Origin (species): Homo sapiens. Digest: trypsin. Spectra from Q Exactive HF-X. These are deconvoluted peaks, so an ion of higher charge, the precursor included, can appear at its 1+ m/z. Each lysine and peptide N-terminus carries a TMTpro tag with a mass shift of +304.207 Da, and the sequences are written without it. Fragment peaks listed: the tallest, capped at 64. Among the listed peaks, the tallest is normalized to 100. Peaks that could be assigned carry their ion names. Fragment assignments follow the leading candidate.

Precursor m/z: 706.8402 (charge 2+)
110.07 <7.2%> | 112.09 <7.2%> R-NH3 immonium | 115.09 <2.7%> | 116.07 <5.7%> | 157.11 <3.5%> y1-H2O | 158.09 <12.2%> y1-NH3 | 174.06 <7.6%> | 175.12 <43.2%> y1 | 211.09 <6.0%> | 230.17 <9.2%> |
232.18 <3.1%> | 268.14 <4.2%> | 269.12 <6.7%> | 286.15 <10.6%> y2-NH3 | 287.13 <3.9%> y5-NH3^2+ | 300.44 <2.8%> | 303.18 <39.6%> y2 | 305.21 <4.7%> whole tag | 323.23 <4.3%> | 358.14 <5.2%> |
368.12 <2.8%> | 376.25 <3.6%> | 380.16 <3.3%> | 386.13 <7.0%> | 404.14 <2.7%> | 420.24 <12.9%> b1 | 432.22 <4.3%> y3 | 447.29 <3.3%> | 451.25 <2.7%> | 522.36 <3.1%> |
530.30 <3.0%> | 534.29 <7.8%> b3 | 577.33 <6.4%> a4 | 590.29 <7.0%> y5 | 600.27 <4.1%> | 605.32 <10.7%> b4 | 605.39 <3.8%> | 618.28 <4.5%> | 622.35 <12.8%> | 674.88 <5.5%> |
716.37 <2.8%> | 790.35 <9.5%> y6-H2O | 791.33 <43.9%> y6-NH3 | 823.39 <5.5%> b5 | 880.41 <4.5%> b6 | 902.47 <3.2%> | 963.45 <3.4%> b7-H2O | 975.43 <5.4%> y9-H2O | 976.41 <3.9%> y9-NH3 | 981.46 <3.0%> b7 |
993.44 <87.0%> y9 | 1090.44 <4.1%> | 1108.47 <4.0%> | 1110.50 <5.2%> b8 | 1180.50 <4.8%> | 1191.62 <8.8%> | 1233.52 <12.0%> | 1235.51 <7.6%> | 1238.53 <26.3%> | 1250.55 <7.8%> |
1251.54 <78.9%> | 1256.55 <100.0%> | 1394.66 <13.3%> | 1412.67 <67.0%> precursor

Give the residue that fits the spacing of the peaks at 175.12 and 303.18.
The difference is 128.06, which corresponds to glutamine (Q), residue mass 128.06.

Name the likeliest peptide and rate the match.
DGGAW[+31.9898]GTEQR
Match probability: 0.90
Competing matches: none

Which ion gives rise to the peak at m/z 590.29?
m/z 590.29 corresponds to y5, i.e. the last 5 residues (GTEQR), charge 1+.